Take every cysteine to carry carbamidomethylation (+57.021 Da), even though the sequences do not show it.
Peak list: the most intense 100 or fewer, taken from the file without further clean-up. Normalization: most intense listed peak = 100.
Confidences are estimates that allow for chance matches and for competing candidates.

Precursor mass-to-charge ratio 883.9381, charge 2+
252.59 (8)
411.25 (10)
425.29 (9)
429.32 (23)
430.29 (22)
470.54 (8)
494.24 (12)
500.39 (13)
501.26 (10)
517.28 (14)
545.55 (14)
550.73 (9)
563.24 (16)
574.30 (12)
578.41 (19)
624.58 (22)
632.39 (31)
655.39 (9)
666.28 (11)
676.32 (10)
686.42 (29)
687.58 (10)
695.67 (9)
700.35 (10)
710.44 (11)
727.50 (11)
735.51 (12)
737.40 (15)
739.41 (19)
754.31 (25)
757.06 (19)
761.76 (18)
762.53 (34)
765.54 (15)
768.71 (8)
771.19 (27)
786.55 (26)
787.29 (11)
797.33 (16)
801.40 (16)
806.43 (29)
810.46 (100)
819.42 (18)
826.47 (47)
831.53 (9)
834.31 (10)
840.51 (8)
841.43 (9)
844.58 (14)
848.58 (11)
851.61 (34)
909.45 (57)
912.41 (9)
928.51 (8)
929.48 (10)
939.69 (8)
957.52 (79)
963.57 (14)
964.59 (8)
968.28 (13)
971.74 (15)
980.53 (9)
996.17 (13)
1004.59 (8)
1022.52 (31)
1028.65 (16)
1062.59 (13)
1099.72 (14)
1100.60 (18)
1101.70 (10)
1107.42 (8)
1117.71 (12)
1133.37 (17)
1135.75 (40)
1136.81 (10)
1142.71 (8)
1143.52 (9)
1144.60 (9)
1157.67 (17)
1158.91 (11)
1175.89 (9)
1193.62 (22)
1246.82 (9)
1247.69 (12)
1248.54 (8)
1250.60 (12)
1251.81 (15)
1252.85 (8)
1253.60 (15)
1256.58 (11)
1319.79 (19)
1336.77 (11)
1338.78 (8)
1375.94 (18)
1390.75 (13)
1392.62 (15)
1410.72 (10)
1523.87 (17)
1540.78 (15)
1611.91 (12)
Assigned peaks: 810.46 = y7, 957.52 = b8, 909.45 = y8, 826.47 = y14++, 1135.75 = y10, 762.53 = y13++, 632.39 = b5, 1022.52 = y9, 739.41 = y6, 1523.87 = y13, 1028.65 = b9, 1540.78 = b13, 517.28 = b4, 500.39 = b4-NH3, 1611.91 = b14, 1250.60 = y11, 727.50 = b6-H2O, 1256.58 = b11, 1410.72 = y12, 1136.81 = y10 isotope, 841.43 = b7-NH3, 840.51 = b7-H2O, 1142.71 = b10, 939.69 = b8-H2O
Best candidate: DKICDLLVANNHFAH (prob. 0.99)
Calculated monoisotopic mass: 1765.8570 Da | Bond coverage: 13 of 14 | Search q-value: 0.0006 | Protein match: Inter-alpha-trypsin inhibitor heavy chain H1 (ITIH1, P19827) | Peptide ends: one end was not made by the enzyme

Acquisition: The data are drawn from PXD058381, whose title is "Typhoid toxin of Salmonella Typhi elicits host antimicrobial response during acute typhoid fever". The sample under study is from Homo sapiens. Sample details: material: blood plasma, immunodepleted of 14 abundant proteins. Digestion protease: trypsin. Peptides were fragmented with CID and the spectra were recorded on LTQ Orbitrap Elite. Fragments were measured at unit resolution, so match them within 0.5 m/z.